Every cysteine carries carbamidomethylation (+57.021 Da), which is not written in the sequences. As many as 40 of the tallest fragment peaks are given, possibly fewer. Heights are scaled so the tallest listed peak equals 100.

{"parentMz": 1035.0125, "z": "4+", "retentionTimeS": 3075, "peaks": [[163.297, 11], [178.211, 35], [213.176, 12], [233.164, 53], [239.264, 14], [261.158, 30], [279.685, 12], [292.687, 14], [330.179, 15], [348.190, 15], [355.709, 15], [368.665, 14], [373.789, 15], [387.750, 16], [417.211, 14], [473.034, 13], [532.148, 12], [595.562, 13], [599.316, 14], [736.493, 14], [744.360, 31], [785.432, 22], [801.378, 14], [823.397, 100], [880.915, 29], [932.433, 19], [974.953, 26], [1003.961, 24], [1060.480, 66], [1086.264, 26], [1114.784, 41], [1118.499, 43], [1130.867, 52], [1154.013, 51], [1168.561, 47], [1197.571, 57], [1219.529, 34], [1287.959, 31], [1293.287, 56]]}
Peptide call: FLSSLSLATDRPVTVIMADNGSTDGTPEEAEQRYPNVR
Confidence in the match: 0.60
Observed mass: 4136.021 Da
Fragment assignments: 744.360 y12^2; 823.397 y14^2; 880.915 y15^2; 974.953 y17^2; 1060.480 y19^2; 261.158 b2; 348.190 b3; 330.179 b3-H2O; 417.211 b4-H2O; 785.432 b15-H2O^2; 233.164 a2

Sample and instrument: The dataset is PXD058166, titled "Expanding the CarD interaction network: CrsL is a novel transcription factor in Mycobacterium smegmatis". In terms of species, the sample is from Mycolicibacterium smegmatis. Sample conditions: material: cells; genotype: ApeB-FLAG; treatment: anhydrotetracycline induction; dose: 10 ng/mL anhydrotetracycline; time: stationary phase (24 h); medium: Middlebrook 7H9 with 0.2% glycerol and 0.05% Tween 80; extract: anti-FLAG immunoprecipitation eluate. The sample was digested using trypsin. Instrument: Orbitrap Fusion Lumos; fragmentation: HCD.